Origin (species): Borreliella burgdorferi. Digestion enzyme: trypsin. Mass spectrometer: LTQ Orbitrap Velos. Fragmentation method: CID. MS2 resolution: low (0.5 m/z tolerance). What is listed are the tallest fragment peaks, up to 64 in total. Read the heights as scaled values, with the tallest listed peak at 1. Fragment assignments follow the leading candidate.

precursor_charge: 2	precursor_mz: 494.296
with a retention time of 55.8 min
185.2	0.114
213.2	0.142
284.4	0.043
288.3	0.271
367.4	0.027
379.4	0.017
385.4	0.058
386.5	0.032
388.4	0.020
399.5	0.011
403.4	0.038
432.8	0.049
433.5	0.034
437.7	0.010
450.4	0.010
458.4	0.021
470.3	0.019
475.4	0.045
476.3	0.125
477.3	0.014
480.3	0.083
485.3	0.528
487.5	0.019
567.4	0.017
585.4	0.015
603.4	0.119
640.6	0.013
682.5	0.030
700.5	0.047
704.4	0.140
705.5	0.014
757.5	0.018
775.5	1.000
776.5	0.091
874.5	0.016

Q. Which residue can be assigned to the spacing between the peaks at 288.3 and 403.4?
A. The step is 115.1; aspartate (D) has residue mass 115.0 and matches it.

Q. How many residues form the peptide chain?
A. A total of 9 residues.

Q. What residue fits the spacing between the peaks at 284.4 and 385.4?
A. That is a gap of 101.0, so it matches threonine (T) (residue mass 101.0).

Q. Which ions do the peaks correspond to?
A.
288.3	y2
403.4	y3
603.4	y5
704.4	y6
775.5	y7
213.2	b2
284.4	b3
385.4	b4
700.5	b7
367.4	b4-H2O
480.3	b5-H2O
682.5	b7-H2O
185.2	a2
485.3	p-H2O++
705.5	y6 isotope
776.5	y7 isotope

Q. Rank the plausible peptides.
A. IVATISDLR
Match probability: 0.99

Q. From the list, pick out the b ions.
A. b2, b3, b4 and b7.

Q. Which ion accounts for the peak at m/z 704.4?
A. m/z 704.4 = y6; the last 6 residues (TISDLR), charge 1+.

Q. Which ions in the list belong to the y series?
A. y2, y3, y5, y6 and y7.